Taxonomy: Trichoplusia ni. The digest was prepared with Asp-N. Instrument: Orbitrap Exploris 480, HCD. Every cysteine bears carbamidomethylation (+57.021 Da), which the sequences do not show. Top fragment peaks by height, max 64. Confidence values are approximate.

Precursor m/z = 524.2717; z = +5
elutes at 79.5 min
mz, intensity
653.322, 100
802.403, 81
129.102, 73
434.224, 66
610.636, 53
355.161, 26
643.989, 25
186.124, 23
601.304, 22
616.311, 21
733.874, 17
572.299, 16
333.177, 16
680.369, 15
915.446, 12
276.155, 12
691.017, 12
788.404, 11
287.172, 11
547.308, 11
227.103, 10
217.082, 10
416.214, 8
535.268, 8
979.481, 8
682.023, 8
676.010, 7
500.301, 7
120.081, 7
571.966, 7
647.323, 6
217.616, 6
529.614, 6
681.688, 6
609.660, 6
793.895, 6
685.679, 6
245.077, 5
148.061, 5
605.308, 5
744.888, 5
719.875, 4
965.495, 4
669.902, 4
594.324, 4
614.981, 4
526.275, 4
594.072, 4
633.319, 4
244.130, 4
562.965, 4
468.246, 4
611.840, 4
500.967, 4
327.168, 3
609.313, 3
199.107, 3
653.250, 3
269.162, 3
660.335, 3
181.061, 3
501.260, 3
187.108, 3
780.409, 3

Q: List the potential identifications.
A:
- DEVRTGTYRQLFHPEQLITGKE (confidence 0.99)

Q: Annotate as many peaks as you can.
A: {"148.061": "y1", "276.155": "y2", "333.177": "y3", "434.224": "y4", "217.616": "y4^2", "547.308": "y5", "245.077": "b2", "660.335": "b11^2", "733.874": "b12^2", "802.403": "b13^2", "535.268": "b13^3", "915.446": "b15^2", "610.636": "b15^3", "979.481": "b16^2", "653.322": "b16^3", "691.017": "b17^3", "416.214": "y4-H2O", "793.895": "b13-NH3^2", "217.082": "a2", "186.124": "int(GK)", "199.107": "int(PE-CO)", "227.103": "int(PE)", "269.162": "int(TGK-H2O)", "287.172": "int(TGK)", "355.161": "int(PEQ)", "468.246": "int(PEQL)", "526.275": "int(QLFH)", "120.081": "imm(F)"}

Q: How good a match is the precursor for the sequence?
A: The calculated m/z comes out at 524.2732, for an error of -2.9 ppm.

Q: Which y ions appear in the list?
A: y1, y2, y3, y4 and y5.

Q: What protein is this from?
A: Tubulin alpha chain (LOC113497986, A0A2H4WW89), residues 76 to 97 (other genes whose proteins hold it: 2).

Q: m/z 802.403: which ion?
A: Identity of m/z 802.403: b13^2 - the first 13 residues (DEVRTGTYRQLFH), charge 2+.